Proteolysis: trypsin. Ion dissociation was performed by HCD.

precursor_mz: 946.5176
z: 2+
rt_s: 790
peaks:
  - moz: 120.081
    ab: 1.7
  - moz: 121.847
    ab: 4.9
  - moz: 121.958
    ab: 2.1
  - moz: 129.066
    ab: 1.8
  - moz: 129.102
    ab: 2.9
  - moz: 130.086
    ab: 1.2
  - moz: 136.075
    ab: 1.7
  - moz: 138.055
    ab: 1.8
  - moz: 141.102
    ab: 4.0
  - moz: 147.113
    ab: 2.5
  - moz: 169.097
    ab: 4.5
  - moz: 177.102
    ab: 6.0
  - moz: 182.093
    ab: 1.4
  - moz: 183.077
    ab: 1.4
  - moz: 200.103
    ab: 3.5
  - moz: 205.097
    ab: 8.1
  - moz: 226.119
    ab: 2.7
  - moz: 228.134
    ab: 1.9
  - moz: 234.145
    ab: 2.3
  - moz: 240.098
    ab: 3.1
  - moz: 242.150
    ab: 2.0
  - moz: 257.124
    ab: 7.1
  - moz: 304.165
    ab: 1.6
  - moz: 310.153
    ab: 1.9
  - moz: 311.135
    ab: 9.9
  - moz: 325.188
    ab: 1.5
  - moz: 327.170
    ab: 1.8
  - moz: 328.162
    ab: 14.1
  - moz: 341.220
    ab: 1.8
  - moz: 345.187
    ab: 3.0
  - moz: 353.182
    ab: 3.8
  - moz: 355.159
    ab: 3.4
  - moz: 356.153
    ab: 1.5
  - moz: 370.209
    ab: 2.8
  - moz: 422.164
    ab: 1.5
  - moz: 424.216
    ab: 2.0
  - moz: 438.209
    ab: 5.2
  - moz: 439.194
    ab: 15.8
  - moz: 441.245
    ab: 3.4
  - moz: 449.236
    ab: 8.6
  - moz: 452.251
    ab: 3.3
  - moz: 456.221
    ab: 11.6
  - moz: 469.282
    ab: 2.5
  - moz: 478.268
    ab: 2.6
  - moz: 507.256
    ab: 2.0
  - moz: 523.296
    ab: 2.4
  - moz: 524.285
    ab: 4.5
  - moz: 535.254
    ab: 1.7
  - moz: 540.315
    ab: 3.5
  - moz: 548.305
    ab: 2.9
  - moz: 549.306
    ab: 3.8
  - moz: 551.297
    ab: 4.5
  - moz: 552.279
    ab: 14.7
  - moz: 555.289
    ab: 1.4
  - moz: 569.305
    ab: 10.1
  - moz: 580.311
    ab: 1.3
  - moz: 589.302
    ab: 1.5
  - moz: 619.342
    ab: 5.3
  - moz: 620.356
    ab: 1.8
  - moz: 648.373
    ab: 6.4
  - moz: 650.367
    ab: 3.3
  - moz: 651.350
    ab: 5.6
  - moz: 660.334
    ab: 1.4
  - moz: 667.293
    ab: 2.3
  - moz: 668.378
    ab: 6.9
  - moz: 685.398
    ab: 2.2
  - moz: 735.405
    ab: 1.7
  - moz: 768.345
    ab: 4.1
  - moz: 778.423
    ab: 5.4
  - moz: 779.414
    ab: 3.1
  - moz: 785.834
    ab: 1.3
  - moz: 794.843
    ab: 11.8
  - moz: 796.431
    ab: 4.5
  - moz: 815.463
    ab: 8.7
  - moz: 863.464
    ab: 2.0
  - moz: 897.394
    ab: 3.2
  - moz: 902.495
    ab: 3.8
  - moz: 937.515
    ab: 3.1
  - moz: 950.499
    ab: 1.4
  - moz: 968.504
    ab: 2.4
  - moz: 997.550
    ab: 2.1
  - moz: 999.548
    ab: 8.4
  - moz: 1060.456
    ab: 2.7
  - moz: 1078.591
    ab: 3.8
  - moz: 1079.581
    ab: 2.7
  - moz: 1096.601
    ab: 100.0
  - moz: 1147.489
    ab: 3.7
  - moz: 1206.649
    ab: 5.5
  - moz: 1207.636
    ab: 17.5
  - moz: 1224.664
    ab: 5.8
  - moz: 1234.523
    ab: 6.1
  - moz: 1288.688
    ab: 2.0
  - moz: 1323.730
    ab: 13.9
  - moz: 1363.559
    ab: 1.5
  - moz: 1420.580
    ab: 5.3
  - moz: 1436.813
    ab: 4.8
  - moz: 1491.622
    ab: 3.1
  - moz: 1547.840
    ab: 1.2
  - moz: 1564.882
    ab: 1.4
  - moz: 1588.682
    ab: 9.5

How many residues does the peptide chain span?
Residue count: 18.

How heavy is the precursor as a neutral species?
The expression (m/z − 1.00728) × 2 evaluates to 1891.021 Da.

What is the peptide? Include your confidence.
QAQQIVQPPSPVAVSQSK, confident

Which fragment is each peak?
129.102 → y1-H2O+
130.086 → y1-NH3+
147.113 → y1+
182.093 → b2-H2O+
183.077 → b2-NH3+
200.103 → b2+
226.119 → int. QP
228.134 → int. VQ
234.145 → y2+
242.150 → int. QI
257.124 → int. QQ
310.153 → b3-H2O+
311.135 → b3-NH3+
325.188 → int. VQP
328.162 → b3+
341.220 → int. QIV
370.209 → int. QQI
438.209 → b4-H2O+
439.194 → b4-NH3+
441.245 → int. AQQI
449.236 → y4+
452.251 → int. PSPVA
456.221 → b4+
478.268 → int. PPSPV
548.305 → y5+
549.306 → int. PPSPVA
551.297 → b5-H2O+
552.279 → b5-NH3+
569.305 → b5+
619.342 → y6+
650.367 → b6-H2O+
651.350 → b6-NH3+
668.378 → b6+
778.423 → b7-H2O+
796.431 → b7+
815.463 → y8+
902.495 → y9+
937.515 → parent-H2O++
999.548 → y10+
1078.591 → y11-H2O+
1079.581 → y11-NH3+
1096.601 → y11+
1206.649 → y12-H2O+
1207.636 → y12-NH3+
1224.664 → y12+
1323.730 → y13+
1436.813 → y14+
1547.840 → y15-NH3+
1564.882 → y15+

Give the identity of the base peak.
m/z 1096.601 is labelled y11+, which refers to the last 11 residues (PPSPVAVSQSK), charge 1+.